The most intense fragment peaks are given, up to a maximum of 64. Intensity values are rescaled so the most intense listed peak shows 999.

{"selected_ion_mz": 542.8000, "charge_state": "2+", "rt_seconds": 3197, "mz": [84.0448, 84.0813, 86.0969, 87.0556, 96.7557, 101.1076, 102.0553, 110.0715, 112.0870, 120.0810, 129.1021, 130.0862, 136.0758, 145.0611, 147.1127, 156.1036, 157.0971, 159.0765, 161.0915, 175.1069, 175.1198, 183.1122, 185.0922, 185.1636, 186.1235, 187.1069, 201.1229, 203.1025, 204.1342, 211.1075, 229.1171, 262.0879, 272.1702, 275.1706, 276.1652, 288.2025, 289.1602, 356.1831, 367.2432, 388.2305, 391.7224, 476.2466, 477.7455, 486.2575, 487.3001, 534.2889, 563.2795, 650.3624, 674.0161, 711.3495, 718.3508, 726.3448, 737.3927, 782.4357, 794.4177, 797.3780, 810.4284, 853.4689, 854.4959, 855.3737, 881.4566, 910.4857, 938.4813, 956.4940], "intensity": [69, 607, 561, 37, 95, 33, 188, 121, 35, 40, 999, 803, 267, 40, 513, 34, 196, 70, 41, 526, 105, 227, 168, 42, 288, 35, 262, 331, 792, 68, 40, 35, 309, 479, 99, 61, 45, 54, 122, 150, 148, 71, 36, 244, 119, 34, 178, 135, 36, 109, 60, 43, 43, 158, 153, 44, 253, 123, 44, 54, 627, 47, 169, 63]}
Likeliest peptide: IPRPC[Carbamidomethyl]SVAGK
Confidence in the match: confident, 99%
Mods: carbamidomethylation on C5
Elemental formula: C46H81N15O13S
Mass error: -0.4 ppm
Explained intensity: 60%
Cleavages seen: 6 of 9
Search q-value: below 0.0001
Residues whose order the peaks leave open: P2-R3, P4-S6
Labelled peaks: 147.1127: y1+, 204.1342: y2+, 275.1706: y3+, 718.3508: y7+, 486.2575: y9++, 367.2432: b3+, 711.3495: b6+, 356.1831: b6++, 810.4284: b7+, 881.4566: b8+, 938.4813: b9+, 129.1021: y1-H2O+, 130.0862: y1-NH3+, 186.1235: y2-H2O+, 187.1069: y2-NH3+, 477.7455: y9-NH3++, 782.4357: a7+, 853.4689: a8+, 910.4857: a9+, 534.2889: parent-NH3++, 84.0813: immonium K-NH3, 86.0969: immonium L/I, 101.1076: immonium K, 112.0870: immonium R-NH3
Apparently also in the isolation window: TTSGSYVVNR (2+), giving 175.1198: y1+, 203.1025: b2+, 289.1602: y2+, 388.2305: y3+, 487.3001: y4+, 650.3624: y5+, 737.3927: y6+, 794.4177: y7+

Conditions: Sampled organism(s): Trichoplax sp. H2. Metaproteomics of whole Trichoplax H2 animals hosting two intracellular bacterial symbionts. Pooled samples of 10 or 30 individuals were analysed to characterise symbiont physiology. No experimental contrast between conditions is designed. Sample details: material: whole animals. Digestion: trypsin. Spectra were acquired by HCD fragmentation; the instrument was Q Exactive.